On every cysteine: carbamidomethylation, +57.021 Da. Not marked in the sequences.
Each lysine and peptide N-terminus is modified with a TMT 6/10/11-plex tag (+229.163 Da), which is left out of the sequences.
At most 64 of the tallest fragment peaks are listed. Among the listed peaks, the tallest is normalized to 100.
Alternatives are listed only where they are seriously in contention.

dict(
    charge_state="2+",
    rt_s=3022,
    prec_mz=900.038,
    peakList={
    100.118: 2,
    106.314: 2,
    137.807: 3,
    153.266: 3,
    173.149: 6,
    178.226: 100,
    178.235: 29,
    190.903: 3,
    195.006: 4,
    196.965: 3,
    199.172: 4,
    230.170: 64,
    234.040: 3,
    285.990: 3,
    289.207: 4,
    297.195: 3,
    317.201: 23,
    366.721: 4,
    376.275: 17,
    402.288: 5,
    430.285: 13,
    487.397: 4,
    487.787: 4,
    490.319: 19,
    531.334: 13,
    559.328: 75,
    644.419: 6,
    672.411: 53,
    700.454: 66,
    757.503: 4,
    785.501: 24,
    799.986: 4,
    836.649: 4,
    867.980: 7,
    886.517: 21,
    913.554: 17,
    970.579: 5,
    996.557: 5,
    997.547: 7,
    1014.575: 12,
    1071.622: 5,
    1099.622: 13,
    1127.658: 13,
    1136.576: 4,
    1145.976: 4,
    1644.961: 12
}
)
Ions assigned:
m/z 376.275: y1 +K
m/z 490.319: y2 +N
m/z 700.454: y4 +PL
m/z 886.517: y6 +GE
m/z 1014.575: y7 +Q
m/z 1127.658: y8 +I
m/z 317.201: b1 +S
m/z 430.285: b2 +L
m/z 559.328: b3 +E
m/z 672.411: b4 +L
m/z 785.501: b5 +I
m/z 913.554: b6 +Q
m/z 970.579: b7 +G
m/z 1099.622: b8 +E
m/z 996.557: y7-H2O
m/z 997.547: y7-NH3
m/z 289.207: a1
m/z 402.288: a2
m/z 531.334: a3
m/z 644.419: a4
m/z 757.503: a5
m/z 1071.622: a8
m/z 230.170: whole tag
Leading candidate: SLELIQGEPLNK
Confidence: near certain, 99%
Could also be: -
Chemical formula: C75[13C]8H141N17[15N]2O24; Share of listed intensity explained: 70%; Backbone bonds with an ion: 10 of 11; Observed mass: 1798.061 Da; Order taken from the database: P9-L10

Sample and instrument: The analysed material came from Rattus norvegicus. enzyme=trypsin. The measurements used Q Exactive as the mass spectrometer and HCD for fragmentation.